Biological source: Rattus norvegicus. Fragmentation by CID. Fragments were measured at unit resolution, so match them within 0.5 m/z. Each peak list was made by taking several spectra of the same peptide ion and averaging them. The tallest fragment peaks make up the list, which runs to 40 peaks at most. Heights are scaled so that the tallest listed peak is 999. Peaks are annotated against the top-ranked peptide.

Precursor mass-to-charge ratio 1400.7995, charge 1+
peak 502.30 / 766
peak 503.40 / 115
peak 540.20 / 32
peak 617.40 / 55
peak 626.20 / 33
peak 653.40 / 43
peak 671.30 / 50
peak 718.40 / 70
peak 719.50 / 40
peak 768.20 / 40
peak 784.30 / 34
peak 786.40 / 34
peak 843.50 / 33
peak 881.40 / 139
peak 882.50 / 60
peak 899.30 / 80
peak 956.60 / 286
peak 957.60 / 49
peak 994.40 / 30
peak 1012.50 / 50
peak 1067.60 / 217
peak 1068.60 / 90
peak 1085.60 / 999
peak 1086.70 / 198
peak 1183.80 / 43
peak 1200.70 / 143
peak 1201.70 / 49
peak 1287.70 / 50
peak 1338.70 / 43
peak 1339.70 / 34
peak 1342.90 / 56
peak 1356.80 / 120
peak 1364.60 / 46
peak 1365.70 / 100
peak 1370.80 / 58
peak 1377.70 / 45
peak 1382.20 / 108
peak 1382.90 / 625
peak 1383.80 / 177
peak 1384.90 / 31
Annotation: y_4 (502.30) | y_7 +LID (843.50) | y_8 +I (956.60) | y_9 +E (1085.60) | y_10 +D (1200.70) | y_11 +S (1287.70) | b_6 (671.30) | b_9 +IDI (1012.50) | y_9-H2O (1067.60) | b_6-H2O (653.40) | b_8-H2O (881.40) | p-H2O (1382.90) | y_4 iso1 (503.40) | b_8-H2O iso1 (882.50) | y_8 iso1 (957.60) | y_9-H2O iso1 (1068.60) | y_9 iso1 (1086.70) | y_10 iso1 (1201.70)
Candidate sequences:
1. LSDEILIDILTR - 99%
Theoretical neutral mass: 1399.7922 Da | Bonds covered: 8 of 11 | Protein: Hexokinase-1 (Hk1, P05708) | Taxon: Rattus norvegicus | Order not shown by the fragments: I7-D8, L10-R12